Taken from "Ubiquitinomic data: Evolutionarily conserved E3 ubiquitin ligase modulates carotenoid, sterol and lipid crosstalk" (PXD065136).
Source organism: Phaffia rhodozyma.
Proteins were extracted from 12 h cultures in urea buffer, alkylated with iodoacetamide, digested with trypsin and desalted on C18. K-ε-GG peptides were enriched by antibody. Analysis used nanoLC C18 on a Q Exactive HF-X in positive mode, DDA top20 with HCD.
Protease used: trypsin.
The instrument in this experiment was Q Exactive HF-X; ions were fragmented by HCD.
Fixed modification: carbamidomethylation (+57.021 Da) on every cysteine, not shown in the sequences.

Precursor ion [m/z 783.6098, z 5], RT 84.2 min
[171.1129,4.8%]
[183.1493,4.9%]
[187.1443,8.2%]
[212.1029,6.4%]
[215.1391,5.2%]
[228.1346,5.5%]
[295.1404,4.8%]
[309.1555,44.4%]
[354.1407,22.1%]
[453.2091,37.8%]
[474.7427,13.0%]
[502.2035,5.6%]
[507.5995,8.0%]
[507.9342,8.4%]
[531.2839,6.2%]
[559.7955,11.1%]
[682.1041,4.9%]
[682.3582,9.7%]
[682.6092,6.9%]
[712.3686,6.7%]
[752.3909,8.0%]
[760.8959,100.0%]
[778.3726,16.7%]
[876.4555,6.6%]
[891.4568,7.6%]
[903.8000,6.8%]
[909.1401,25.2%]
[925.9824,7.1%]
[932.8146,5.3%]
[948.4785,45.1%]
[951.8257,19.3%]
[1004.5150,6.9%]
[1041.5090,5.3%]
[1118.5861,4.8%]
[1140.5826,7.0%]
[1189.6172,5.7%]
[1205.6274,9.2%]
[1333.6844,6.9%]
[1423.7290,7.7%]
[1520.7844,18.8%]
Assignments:
1041.5090 y8
1140.5826 y9 +V
1423.7290 y12 +PSV
712.3686 y12^2+
1520.7844 y13 +P
760.8959 y13^2+
507.5995 y13^3+
909.1401 y23^3+
932.8146 y24^3+ +A
951.8257 y25^3+ +G
354.1407 b3 +DTH
453.2091 b4 +V
778.3726 b7 +PLD
891.4568 b8 +L
948.4785 b9 +G
474.7427 b9^2+
531.2839 b10^2+ +L
1118.5861 b11 +G
559.7955 b11^2+
1189.6172 b12 +A
171.1129 int. LG
228.1346 int. NL
507.9342 y13^3+ isotope
Candidates:
1. DTHVPLDLGLGAPIEHASQISK[+114.0429]PPSVVTNHEWNLK | highly likely, 90%
Mods: a diglycine remnant of ubiquitin on K22
Elemental formula: C174H273N49O54
Mass error: +0.1 ppm
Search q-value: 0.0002
Species: Phaffia rhodozyma